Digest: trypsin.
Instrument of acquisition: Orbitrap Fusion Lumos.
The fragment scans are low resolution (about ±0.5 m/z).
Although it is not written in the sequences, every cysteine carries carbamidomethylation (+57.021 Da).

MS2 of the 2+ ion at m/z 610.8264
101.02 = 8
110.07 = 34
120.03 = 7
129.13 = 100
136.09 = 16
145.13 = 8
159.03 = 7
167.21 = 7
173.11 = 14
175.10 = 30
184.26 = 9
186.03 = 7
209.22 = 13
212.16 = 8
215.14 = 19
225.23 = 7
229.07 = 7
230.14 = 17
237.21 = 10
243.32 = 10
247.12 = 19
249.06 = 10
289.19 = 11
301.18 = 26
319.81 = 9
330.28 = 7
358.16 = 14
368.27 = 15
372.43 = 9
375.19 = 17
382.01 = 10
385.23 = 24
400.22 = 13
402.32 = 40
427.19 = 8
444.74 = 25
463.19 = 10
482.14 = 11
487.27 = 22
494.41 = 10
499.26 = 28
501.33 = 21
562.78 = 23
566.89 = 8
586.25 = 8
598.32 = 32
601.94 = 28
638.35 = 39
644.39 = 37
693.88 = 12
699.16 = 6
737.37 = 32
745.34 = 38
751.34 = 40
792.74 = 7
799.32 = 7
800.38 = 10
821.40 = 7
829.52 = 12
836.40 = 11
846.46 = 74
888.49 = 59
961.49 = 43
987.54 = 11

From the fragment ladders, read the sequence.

A neutral mass of 1219.638 Da follows from the precursor at m/z 610.8264 with charge 2+.

y ions in order from the C-terminus, measured from water plus a proton (19.018):
y1 175.10: +156.08 = R
y3 385.23: +210.13 = perhaps L/I + P (order unknown)
y4 499.26: +114.03 = N
y5 598.32: +99.06 = V
y6 745.34: +147.02 = F
y7 846.46: +101.12 = T
y8 961.49: +115.03 = D
MH+ minus the last y ion: 259.16 = perhaps C(+57.02) + V, or K/Q + M (order unknown)

The b ions, taken from the N-terminus, build up from a proton (1.007):
b(n) 375.19: +374.18 = an unread stretch
b(n) 836.40: +461.21 = an unread stretch
Delta (MH+ - H2O - last b): 366.23 = an unread stretch

That gives [259.16 Da]DTFVN[210.13 Da]R; these steps do not settle the rest.

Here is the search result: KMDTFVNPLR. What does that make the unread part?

- KM: calculated 259.135, observed 259.16
- PL: calculated 210.137, observed 210.13
Peptide mass: 1219.638 Da (calculated).

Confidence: high, 99%
Peak labels:
| m/z | ion |
|---|---|
| 101.02 | a(1) |
| 120.03 | Imm-F |
| 175.10 | y(1) |
| 358.16 | b(3)-NH3 |
| 375.19 | b(3) |
| 385.23 | y(3) |
| 499.26 | y(4) |
| 598.32 | y(5) |
| 601.94 | precursor-H2O^2+ |
| 745.34 | y(6) |
| 836.40 | b(7) |
| 846.46 | y(7) |
| 961.49 | y(8) |